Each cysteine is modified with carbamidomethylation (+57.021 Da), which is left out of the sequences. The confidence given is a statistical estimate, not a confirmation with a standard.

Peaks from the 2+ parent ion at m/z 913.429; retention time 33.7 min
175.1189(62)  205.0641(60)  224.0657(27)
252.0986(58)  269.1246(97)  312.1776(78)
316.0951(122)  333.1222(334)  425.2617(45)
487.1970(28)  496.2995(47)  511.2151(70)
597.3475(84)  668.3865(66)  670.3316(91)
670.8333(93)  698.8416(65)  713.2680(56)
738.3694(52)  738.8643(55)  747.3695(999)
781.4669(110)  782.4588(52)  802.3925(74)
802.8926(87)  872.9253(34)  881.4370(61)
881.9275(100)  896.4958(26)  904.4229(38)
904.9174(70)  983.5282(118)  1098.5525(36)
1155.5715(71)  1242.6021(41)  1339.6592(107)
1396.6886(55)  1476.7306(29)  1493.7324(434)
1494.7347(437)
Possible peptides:
* M[+15.9949]GQPGPSGDSDLATALHR (almost certain, 99%)
Modified residues: oxidation on M1 | Matched intensity: 91% | Protein match: Trafficking kinesin-binding protein 2 (TRAK2, O60296) | Position in protein: 471-488 | Observed mass: 1824.843 Da
Fragment matches: 747.3695 = y15++, 1494.7347 = y15 M+1, 1493.7324 = y15, 333.1222 = b3, 316.0951 = b3-NH3, 983.5282 = y9, 781.4669 = y7, 1339.6592 = y13, 269.1246 = b3-CH4SO, 670.8333 = y13++ M+1, 670.3316 = y13++, 802.8926 = y16-NH3++, 597.3475 = y5, 312.1776 = y2, 802.3925 = y16-H2O++, 1155.5715 = y11, 511.2151 = int(PGPSGD), 904.9174 = precursor-NH3++, 668.3865 = y6, 698.8416 = y14++, 175.1189 = y1, 205.0641 = b2, 1396.6886 = y14, 738.8643 = y15-NH3++, 738.3694 = y15-H2O++, 496.2995 = y4, 425.2617 = y3, 1242.6021 = y12, 904.4229 = precursor-H2O++, 1098.5525 = y10, 487.1970 = b5, 896.4958 = y8

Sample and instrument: Species sampled: Homo sapiens. The peptides come from proteins digested with trypsin. These are HCD spectra.